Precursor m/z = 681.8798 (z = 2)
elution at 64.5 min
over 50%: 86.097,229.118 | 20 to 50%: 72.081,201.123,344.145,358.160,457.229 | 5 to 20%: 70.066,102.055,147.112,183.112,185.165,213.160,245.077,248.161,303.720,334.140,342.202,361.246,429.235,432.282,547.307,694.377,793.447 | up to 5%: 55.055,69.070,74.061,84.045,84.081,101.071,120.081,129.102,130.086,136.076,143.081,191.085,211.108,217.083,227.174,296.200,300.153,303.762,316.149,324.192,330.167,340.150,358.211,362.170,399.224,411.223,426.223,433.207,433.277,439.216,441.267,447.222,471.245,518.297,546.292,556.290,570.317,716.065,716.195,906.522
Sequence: IDEVLVFDALTK
Certainty: high
Modifications: none
Chemical formula: C63H103N13O20
Calculated monoisotopic mass: 1361.7442 Da
Precursor error: +0.6 ppm
Matched intensity: 86%
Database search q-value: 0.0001
From protein: ATP-binding subunit ClpA (ClpA) (FTRO_0050940, A0A3F3H046)
Location: 712-723
Protein's organism: Fructobacillus tropaeoli
Peak identities:
mz,ion
72.08,immonium V
74.06,immonium T
84.05,immonium E-H2O
84.08,immonium K-NH3
86.10,immonium L/I
102.06,immonium E
120.08,immonium F
129.10,y1-H2O+
130.09,y1-NH3+
147.11,y1+
185.17,internal VL-CO
201.12,a2+
211.11,b2-H2O+
213.16,internal VL
217.08,internal DE-CO
229.12,b2+
245.08,internal DE
248.16,y2+
300.15,internal DAL
324.19,internal EVL-H2O
330.17,a3+
334.14,internal FDA
340.15,b3-H2O+
342.20,internal EVL
344.15,internal DEV
358.16,b3+
361.25,y3+
362.17,internal VFD
429.24,a4+
432.28,y4+
433.21,internal VFDA
439.22,b4-H2O+
441.27,internal EVLV
447.22,internal FDAL
457.23,b4+
547.31,y5+
570.32,b5+
694.38,y6+
793.45,y7+
906.52,y8+

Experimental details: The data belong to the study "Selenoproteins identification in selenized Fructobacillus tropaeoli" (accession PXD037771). Sample species: Fructobacillus tropaeoli. Recorded for this sample: strain: CRL 2034; material: cell-free extract; medium: MRSf; time: 24 h growth; extract: size-exclusion chromatography selenium peak fraction, trypsin digest. The protein sample was treated with trypsin for digestion. MS instrument: Q Exactive HF | fragmentation: HCD.